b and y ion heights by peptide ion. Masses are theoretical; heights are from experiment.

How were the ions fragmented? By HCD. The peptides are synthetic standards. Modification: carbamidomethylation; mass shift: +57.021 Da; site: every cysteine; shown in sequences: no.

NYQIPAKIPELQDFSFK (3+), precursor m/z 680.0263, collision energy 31
147.113  10 "y1"
278.114  19 "b2"
294.181  7 "y2"
381.213  6 "y3"
406.172  62 "b3"
519.256  9 "b4"
528.282  14 "y4"
555.777  18 "y9++"
612.319  2 "y10++"
643.309  8 "y5"
676.366  5 "y11++"
687.346  1 "b6"
711.885  2 "y12++"
760.411  26 "y13++"
771.367  9 "y6"
816.953  10 "y14++"
880.983  3 "y15++"
884.451  14 "y7"
928.525  4 "b8"
1013.494  7 "y8"
1110.547  100 "y9"
1223.631  13 "y10"
1351.726  3 "y11"
1422.763  1 "y12"
1519.816  5 "y13"

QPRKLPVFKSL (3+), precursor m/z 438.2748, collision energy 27
132.102  20 "y1"
219.134  21 "y2"
312.203  23 "b5++"
345.713  100 "y6++"
347.229  11 "y3"
360.729  1 "b6++"
382.220  4 "b3"
402.255  10 "y7++"
483.798  6 "b8++"
494.297  44 "y4"
510.315  16 "b4"
547.845  12 "b9++"
591.361  25 "b10++"
592.879  12 "y10++"
593.366  24 "y5"
623.399  36 "b5"
690.419  54 "y6"
803.503  2 "y7"
819.520  2 "b7"
966.588  3 "b8"

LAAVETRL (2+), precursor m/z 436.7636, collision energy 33
132.102  7 "y1"
185.128  44 "b2"
256.166  12 "b3"
288.203  2 "y2"
309.184  2 "y5++"
389.251  32 "y3"
518.293  39 "y4"
617.362  32 "y5"
688.399  100 "y6"
741.425  2 "b7"
759.436  77 "y7"

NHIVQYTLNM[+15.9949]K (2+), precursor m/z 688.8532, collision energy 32
147.113  5 "y1"
252.109  100 "b2"
294.148  10 "y2"
365.193  46 "b3"
408.191  13 "y3"
464.262  11 "b4"
521.275  5 "y4"
592.320  6 "b5"
622.323  7 "y5"
631.832  4 "y10++"
755.383  5 "b6"
785.386  7 "y6"
856.431  3 "b7"
913.445  5 "y7"
969.515  2 "b8"
1012.513  15 "y8"
1083.558  1 "b9"
1125.597  8 "y9"

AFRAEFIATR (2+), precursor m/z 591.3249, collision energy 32
175.119  73 "y1"
219.113  10 "b2"
347.204  16 "y3"
375.214  29 "b3"
404.222  8 "y7++"
460.288  14 "y4"
482.272  9 "y8++"
575.294  24 "b5"
607.356  35 "y5"
722.362  42 "b6"
736.399  25 "y6"
807.436  100 "y7"
835.446  40 "b7"
906.483  32 "b8"
1007.531  23 "b9"

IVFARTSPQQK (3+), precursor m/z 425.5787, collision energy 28
147.113  4 "y1"
213.160  9 "b2"
275.171  3 "y2"
458.254  5 "y8++"
500.283  3 "y4"
531.788  100 "y9++"
581.322  40 "y10++"

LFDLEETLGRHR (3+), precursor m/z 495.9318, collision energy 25
175.119  2 "y1"
261.160  7 "b2"
376.187  4 "b3"
434.741  3 "y7++"
499.262  8 "y8++"
555.804  14 "y9++"
613.318  100 "y10++"
686.852  39 "y11++"

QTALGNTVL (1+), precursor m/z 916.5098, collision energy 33
230.114  100 "b2"
231.170  12 "y2"
301.151  77 "b3"
414.235  40 "b4"
471.256  16 "b5"
585.299  13 "b6"
686.347  23 "b7"

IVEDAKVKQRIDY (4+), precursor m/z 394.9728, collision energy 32
182.081  36 "y1"
213.160  14 "b2"
297.108  6 "y2"
342.202  1 "b3"
374.221  16 "y9+++"
411.727  7 "y6++"
412.563  2 "y10+++"
457.229  2 "b4"
461.261  12 "y7++"
488.600  7 "y12+++"
525.309  20 "y8++"
560.827  44 "y9++"
566.293  10 "y4"
618.341  74 "y10++"
682.862  100 "y11++"
694.352  26 "y5"
822.447  30 "y6"
921.515  22 "y7"
1049.610  3 "y8"

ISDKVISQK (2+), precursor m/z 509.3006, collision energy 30
147.113  21 "y1"
201.123  16 "b2"
275.171  5 "y2"
316.150  5 "b3"
351.729  10 "y6++"
362.203  29 "y3"
409.243  22 "y7++"
444.245  14 "b4"
452.759  100 "y8++"
475.287  28 "y4"
543.314  23 "b5"
574.356  30 "y5"
656.398  13 "b6"
702.451  15 "y6"
743.430  5 "b7"
817.478  32 "y7"
871.488  5 "b8"
904.510  51 "y8"